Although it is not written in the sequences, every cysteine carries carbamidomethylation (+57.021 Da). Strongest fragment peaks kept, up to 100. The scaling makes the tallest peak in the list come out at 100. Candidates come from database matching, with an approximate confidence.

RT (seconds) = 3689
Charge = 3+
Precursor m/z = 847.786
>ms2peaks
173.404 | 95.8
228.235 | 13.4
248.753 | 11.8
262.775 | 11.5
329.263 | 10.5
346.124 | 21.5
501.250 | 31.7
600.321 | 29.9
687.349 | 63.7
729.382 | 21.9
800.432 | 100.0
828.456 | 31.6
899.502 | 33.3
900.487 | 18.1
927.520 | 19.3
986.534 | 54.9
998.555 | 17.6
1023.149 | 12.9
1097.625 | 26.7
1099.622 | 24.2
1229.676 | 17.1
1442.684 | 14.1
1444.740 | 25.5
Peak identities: 501.25 (y3) | 600.32 (y4) | 687.35 (y5) | 800.43 (y6) | 899.50 (y7) | 986.53 (y8) | 1099.62 (y9) | 1444.74 (y12) | 729.38 (b8) | 828.46 (b9) | 927.52 (b10) | 998.56 (b11) | 1097.63 (b12) | 346.12 (internal SEE)
Sequence: VASSVDAVVVAVSEELSVISVYYR
Est. probability: 99%
Also possible: none
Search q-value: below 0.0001; Protein: DNA integrity scanning protein DisA (disA, A0A0D8FUP1); Location: 112-135; Protein's organism: Ferrimicrobium acidiphilum

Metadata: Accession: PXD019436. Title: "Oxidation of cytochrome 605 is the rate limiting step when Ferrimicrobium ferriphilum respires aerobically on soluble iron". Species sampled: Ferrimicrobium acidiphilum DSM 19497. Recorded for this sample: strain: DSM 19497; material: cells. Cleavage enzyme: trypsin. Recorded with HCD fragmentation (instrument: Orbitrap Fusion).